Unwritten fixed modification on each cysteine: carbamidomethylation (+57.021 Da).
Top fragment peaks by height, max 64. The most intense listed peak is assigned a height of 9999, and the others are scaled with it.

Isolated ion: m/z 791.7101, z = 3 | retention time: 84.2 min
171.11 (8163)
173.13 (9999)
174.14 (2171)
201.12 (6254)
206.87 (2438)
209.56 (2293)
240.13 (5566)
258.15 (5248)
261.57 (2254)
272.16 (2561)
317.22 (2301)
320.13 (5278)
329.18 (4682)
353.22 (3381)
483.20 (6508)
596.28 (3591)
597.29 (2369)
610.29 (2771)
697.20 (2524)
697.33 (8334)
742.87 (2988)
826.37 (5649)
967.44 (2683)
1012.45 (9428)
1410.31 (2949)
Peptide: GISLANWM(ox)CLAKWESGYNTR
Estimated confidence: 90%
Monoisotopic mass: 2372.1042 Da; Intensity explained: 62%; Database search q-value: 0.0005; Protein match: Lysozyme C (LYZ, P61626); Location: 40-59; Taxon: Homo sapiens; Observed mass: 2372.108 Da; Order not shown by the fragments: G1-I2, L4-K12, G16-R20
Ion assignments: 610.29 (y5) | 697.33 (y6) | 826.37 (y7) | 1012.45 (y8) | 171.11 (b2) | 258.15 (b3) | 597.29 (y10-H2O(2+)) | 240.13 (b3-H2O) | 353.22 (b4-H2O) | 173.13 (IS-CO internal) | 201.12 (IS internal) | 272.16 (SLA internal)

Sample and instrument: The analysed material came from Homo sapiens. Sample details: material: wound fluid; clinical group: fingertip amputation wound; treatment: silicone finger cap. Digestion enzyme: trypsin. Acquired on Q Exactive HF.